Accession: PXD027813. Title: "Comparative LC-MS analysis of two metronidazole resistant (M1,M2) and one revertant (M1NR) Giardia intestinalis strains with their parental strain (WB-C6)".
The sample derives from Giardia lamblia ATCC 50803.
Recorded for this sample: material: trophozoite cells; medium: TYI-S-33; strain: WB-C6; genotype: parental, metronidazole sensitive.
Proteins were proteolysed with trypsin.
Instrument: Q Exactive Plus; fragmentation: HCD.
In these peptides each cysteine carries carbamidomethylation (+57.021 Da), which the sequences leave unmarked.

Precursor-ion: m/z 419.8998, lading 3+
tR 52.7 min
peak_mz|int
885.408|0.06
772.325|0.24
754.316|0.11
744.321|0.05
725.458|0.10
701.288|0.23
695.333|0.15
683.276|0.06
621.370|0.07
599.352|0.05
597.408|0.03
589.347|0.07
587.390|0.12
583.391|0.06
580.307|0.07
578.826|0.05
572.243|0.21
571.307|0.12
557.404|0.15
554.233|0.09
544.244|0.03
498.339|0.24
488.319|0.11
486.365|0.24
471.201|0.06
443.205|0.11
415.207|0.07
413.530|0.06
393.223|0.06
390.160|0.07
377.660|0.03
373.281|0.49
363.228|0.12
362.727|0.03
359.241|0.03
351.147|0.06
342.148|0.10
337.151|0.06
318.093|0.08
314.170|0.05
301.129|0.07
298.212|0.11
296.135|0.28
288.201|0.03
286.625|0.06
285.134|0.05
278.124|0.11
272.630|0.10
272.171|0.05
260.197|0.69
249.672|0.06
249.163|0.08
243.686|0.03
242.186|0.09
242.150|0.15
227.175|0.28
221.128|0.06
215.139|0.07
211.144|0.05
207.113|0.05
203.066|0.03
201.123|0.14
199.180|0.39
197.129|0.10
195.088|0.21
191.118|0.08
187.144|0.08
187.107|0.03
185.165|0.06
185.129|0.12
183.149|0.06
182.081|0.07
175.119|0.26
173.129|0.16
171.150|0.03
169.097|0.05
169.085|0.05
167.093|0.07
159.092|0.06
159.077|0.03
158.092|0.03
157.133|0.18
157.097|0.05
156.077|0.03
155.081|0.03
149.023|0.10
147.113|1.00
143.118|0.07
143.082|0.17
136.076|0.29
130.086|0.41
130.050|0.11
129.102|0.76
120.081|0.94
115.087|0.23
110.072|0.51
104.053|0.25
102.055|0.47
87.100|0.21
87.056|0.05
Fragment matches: {"E immonium": 102.055, "H immonium": 110.072, "F immonium": 120.081, "y1-H2O": 129.102, "y1-NH3": 130.086, "y1": 147.113, "internal-AI-CO": 157.133, "b2": 159.077, "internal-GH-CO": 167.093, "internal-AI": 185.129, "y3++": 187.144, "internal-GH": 195.088, "internal-II-CO": 199.180, "internal-II": 227.175, "y2-H2O": 242.186, "y4++": 243.686, "y2": 260.197, "b3-H2O": 278.124, "internal-HF": 285.134, "b5++": 286.625, "b3": 296.135, "internal-AII": 298.212, "internal-EAI": 314.170, "b6++": 351.147, "y3": 373.281, "b7-H2O++": 377.660, "a4": 415.207, "b4": 443.205, "internal-GHFE": 471.201, "y4": 486.365, "b5-H2O": 554.233, "y5": 557.404, "b5": 572.243, "y10++": 578.826, "b6-H2O": 683.276, "b6": 701.288, "b7-H2O": 754.316, "b7": 772.325, "b8": 885.408}
Possible identities:
- TGHFEEAIILK 0.99
PTMs: none | Molecular formula: C58H92N14O17 | Precursor mass error: +0.9 ppm | Intensity explained: 63% | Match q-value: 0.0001